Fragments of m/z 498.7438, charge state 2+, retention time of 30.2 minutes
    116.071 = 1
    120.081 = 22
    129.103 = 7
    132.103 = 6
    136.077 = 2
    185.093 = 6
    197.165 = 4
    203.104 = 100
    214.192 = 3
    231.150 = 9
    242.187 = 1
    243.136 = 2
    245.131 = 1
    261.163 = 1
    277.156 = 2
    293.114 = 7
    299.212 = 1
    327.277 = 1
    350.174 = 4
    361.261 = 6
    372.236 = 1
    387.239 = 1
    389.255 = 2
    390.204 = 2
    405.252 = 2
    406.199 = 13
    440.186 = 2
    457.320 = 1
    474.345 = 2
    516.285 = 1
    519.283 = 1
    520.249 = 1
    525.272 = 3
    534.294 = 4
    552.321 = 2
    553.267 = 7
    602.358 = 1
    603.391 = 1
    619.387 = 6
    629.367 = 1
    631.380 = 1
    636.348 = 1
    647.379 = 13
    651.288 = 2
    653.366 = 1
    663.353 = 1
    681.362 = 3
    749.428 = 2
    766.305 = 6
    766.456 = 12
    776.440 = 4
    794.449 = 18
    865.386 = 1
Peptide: KFDEMDVL (prob. 65%)
Fragment matches:
120.081 → imm. F
132.103 → y(1)
520.249 → b(4)
651.288 → b(5)
766.305 → b(6)
865.386 → b(7)

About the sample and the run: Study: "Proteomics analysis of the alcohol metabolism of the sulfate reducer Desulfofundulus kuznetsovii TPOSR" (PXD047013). Sample: Desulfofundulus sp. TPOSR. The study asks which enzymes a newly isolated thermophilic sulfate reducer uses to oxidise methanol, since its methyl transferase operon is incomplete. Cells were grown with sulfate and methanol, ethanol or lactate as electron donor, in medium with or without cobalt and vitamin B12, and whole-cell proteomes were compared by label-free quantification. Recorded for this sample: strain: TPOSR (DSM 110707); genome: GCF_011393055.1; material: cells; treatment: methanol (20 mM) as electron donor; time: mid-exponential phase. For digestion, trypsin was used. MS instrument: Orbitrap Exploris 480 | fragmentation: HCD.